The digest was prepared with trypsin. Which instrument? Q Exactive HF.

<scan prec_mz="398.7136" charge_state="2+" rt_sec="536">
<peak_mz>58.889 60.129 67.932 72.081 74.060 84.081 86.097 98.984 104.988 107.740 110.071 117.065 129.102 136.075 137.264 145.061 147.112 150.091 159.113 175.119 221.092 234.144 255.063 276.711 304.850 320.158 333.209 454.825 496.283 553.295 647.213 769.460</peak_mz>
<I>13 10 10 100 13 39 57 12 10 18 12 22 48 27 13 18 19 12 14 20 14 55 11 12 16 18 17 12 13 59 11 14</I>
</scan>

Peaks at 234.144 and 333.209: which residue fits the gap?
Observed 99.065, residue mass 99.068, matched to valine (V).

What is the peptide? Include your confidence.
GSVGYVSK (prob. 99%)

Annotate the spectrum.
* 72.081 = imm. V
* 84.081 = imm. K-NH3
* 117.065 = a2+
* 129.102 = y1-H2O+
* 136.075 = imm. Y
* 145.061 = b2+
* 147.112 = y1+
* 221.092 = int(GY)
* 234.144 = y2+
* 320.158 = int(VGY)
* 333.209 = y3+
* 553.295 = y5+

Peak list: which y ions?
y1, y2, y3 and y5.

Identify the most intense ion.
The peak at m/z 72.081 belongs to imm. V, i.e. the immonium ion of valine.

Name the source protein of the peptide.
ATP citrate synthase (ASPBRDRAFT_113236, A0A1L9V0Q9), residues 200 to 207.